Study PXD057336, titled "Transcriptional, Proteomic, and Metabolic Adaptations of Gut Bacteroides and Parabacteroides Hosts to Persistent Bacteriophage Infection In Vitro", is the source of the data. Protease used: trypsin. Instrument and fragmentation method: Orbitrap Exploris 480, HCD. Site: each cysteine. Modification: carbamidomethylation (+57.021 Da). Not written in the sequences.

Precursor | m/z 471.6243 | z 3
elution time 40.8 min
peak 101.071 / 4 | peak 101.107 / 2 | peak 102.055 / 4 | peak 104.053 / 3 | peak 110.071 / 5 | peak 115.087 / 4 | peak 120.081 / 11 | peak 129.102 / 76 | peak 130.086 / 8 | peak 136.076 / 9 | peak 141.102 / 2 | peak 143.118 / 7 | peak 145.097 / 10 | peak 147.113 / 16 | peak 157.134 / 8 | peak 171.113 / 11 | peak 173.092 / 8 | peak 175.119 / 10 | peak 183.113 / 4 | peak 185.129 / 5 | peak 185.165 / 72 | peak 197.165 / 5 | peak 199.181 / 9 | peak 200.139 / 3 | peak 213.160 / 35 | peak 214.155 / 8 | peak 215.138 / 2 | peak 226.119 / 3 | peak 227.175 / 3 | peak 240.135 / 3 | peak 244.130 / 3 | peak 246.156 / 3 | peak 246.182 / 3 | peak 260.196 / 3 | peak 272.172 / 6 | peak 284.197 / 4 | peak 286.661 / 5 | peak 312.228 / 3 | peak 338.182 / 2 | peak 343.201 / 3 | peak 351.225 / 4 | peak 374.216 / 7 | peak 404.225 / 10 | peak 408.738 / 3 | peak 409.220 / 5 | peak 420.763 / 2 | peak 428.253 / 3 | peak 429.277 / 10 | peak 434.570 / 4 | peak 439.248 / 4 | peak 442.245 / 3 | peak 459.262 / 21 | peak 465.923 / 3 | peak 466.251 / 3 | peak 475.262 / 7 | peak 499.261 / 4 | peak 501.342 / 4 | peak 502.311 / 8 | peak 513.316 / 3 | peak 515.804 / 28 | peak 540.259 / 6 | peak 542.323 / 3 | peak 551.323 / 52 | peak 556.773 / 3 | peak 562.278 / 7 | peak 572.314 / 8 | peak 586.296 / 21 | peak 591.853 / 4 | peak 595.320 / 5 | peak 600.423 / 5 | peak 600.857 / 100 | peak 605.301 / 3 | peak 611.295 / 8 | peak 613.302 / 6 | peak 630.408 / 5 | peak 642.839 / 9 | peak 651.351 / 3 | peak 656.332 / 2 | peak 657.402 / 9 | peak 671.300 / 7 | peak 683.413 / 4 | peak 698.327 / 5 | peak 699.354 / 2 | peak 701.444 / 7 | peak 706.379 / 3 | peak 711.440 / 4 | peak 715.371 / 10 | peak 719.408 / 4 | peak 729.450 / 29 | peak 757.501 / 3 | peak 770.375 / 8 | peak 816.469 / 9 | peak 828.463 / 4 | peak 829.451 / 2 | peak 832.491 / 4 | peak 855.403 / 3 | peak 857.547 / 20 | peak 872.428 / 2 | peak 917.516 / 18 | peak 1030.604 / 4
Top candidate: VIVAITDAKKGAAR - 0.99
Mods: none
Error: -0.0 ppm
Cleavages seen: 12 of 13
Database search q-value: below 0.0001
Protein match: Glucose-6-phosphate isomerase (pgi, A0A6N2VQ30)
Organism: Bacteroides intestinalis
Neutral mass: 1411.851 Da
Order taken from the database: G11-A12
Peaks accounted for:
101.11 Imm-K
143.12 int. VA-CO
157.13 int. AI-CO
171.11 int. VA
175.12 y1
185.13 int. AI
185.17 a2
200.14 int. AK
213.16 b2
215.14 int. IT
246.16 y2
284.20 int. IVA
312.23 b3
351.23 y7^2
374.22 y4
408.74 y8^2
459.26 y9^2
502.31 y5
515.80 y10^2
551.32 y11^2
591.85 y12-H2O^2
600.86 y12^2
630.41 y6
657.40 y13^2
701.44 y7
816.47 y8
917.52 y9
1030.60 y10
Apparently also in the isolation window: RGDIGNTSAMYAR (3+, m/z 471.23): y3 409.22, b5 499.26, y4 540.26, y5 611.30, b6 613.30, y6 698.33, b9 872.43